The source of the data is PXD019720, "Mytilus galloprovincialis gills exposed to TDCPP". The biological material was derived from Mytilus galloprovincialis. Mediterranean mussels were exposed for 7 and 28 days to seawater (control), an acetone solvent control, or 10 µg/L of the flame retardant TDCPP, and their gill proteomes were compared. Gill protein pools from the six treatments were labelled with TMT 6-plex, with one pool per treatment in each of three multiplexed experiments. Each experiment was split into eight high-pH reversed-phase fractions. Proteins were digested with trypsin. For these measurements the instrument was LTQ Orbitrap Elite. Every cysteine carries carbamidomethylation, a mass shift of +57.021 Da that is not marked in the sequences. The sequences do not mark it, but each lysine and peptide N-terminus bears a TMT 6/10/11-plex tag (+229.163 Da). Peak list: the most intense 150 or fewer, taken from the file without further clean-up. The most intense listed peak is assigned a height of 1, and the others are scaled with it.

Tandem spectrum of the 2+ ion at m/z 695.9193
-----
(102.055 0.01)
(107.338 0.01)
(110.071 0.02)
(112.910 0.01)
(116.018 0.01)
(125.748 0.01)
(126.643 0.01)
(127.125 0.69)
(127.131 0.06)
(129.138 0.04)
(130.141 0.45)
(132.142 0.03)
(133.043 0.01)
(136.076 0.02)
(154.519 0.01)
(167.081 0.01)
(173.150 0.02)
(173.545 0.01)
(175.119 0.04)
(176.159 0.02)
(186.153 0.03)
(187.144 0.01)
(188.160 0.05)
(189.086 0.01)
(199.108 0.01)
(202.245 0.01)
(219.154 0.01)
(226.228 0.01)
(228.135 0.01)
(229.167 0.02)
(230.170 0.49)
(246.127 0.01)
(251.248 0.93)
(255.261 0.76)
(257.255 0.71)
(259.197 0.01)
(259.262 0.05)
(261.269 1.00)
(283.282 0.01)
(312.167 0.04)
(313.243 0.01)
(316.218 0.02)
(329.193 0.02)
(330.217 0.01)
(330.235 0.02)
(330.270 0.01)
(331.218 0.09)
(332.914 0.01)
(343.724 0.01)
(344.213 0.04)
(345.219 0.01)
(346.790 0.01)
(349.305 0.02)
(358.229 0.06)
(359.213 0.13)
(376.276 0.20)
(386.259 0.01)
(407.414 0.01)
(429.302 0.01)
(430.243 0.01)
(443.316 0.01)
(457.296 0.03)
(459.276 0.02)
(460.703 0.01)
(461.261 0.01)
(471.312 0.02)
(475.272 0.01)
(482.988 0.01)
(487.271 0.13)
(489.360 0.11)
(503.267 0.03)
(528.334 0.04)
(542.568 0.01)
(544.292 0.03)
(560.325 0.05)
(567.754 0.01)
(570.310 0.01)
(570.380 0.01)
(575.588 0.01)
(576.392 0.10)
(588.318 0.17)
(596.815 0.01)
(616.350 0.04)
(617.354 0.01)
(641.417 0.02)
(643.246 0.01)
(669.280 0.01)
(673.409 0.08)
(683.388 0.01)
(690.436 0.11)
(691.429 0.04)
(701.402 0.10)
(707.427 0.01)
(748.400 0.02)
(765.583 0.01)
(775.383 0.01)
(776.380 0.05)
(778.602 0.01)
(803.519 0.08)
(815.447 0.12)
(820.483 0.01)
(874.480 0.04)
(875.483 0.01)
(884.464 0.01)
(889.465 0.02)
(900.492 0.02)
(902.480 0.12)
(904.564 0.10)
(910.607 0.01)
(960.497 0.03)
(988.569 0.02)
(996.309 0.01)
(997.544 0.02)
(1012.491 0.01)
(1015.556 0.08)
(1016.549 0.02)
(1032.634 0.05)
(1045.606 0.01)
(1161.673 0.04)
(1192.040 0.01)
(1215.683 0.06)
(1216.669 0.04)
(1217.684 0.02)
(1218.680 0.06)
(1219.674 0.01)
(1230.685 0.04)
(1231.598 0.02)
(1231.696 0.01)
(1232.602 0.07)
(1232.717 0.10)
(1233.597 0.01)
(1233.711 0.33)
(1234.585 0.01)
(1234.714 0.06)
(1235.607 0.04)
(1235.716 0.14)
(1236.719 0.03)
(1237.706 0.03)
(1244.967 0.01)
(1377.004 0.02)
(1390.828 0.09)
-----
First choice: EQTINSLK
Estimated probability: 99%
Modified residues: only the fixed ones
Molecular formula: C55[13C]8H109N13[15N]2O19
Theoretical neutral mass: 1389.8233 Da
Error: +0.5 ppm
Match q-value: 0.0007
Protein's organism: Mytilus galloprovincialis
Neutral mass: 1389.824 Da
Order not fixed by the main ion series: none
Peak identities: 102.055 Imm-E; 127.125 reporter ion; 127.131 reporter ion; 129.138 reporter ion; 130.141 reporter ion; 230.170 whole tag; 331.218 a1; 359.213 b1; 376.276 y1; 459.276 a2; 487.271 b2; 489.360 y2; 560.325 a3; 570.310 b3-H2O; 576.392 y3; 588.318 b3; 673.409 y4-NH3; 683.388 b4-H2O; 690.436 y4; 701.402 b4; 803.519 y5; 815.447 b5; 874.480 a6; 875.483 a6 13C; 884.464 b6-H2O; 902.480 b6; 904.564 y6; 997.544 b7-H2O; 1015.556 b7; 1032.634 y7; 1390.828 p
Likely co-fragmented peptide: GSEICIATPGR, 2+, precursor 695.37. Ions: 175.119 y1; 329.193 y3; 430.243 y4; 503.267 b3; 616.350 b4; 776.380 b5; 889.465 b6; 960.497 b7